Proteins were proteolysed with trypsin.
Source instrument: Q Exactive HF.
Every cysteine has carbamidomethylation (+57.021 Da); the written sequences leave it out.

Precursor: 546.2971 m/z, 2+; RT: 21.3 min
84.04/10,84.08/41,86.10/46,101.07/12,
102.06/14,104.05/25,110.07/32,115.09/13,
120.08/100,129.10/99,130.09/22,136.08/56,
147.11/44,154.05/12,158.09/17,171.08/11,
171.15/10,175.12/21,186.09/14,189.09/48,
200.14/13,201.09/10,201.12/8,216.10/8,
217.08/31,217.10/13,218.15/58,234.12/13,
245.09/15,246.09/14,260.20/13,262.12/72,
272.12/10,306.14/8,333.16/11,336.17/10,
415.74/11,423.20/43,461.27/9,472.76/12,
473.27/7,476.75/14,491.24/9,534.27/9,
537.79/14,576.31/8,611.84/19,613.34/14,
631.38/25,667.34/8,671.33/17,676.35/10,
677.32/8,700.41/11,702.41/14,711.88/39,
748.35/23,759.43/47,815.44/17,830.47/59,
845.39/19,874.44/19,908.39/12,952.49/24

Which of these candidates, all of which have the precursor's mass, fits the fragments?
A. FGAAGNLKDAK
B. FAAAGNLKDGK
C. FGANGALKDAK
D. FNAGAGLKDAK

D, FNAGAGLKDAK. Matched b and y ions per candidate: 5 for A, 2 for B, 6 for C and 12 for D.

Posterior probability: 0.99
Explained peaks:
84.08: imm(K-NH3)
86.10: imm(L/I)
120.08: imm(F)
129.10: y1-H2O
130.09: y1-NH3
147.11: y1
158.09: internal NA-CO
186.09: internal NA
200.14: y2-H2O
201.12: y2-NH3
218.15: y2
234.12: a2
245.09: b2-NH3
262.12: b2
333.16: b3
415.74: y9^2
461.27: y4
472.76: y10^2
537.79: p-NH3^2
631.38: y6
702.41: y7
759.43: y8
830.47: y9
874.44: b9